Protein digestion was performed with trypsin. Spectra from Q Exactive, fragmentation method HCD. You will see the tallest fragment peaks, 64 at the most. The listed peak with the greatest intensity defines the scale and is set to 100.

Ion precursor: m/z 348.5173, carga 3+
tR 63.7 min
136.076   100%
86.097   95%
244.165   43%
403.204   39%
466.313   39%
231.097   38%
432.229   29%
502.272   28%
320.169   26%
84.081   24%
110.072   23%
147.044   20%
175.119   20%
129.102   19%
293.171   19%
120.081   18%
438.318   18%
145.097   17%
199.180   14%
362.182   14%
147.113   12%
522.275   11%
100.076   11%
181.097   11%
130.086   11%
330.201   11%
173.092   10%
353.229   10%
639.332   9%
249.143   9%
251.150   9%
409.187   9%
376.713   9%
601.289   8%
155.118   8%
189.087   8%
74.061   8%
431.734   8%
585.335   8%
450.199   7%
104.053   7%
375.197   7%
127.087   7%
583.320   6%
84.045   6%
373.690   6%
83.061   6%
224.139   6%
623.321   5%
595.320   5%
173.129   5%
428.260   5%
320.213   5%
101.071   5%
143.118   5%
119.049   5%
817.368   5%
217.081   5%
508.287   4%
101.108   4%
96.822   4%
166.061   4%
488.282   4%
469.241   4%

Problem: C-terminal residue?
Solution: Residue: arginine (R).

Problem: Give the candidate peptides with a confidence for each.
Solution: YQLHVGGNR
Est. probability: 99%
Also possible: none

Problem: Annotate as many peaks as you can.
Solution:
m/z 84.045: immonium Q-NH3
m/z 86.097: immonium L/I
m/z 101.071: immonium Q
m/z 110.072: immonium H
m/z 136.076: immonium Y
m/z 175.119: y1
m/z 251.150: int LH
m/z 320.169: y6++
m/z 376.713: y7++
m/z 403.204: y4
m/z 432.229: y8-NH3++
m/z 502.272: y5
m/z 522.275: precursor++
m/z 639.332: y6

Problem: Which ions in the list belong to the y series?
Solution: y1, y4, y5, y6 and y7.

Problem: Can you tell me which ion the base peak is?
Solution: The m/z 136.076 peak is immonium Y, meaning the immonium ion of tyrosine.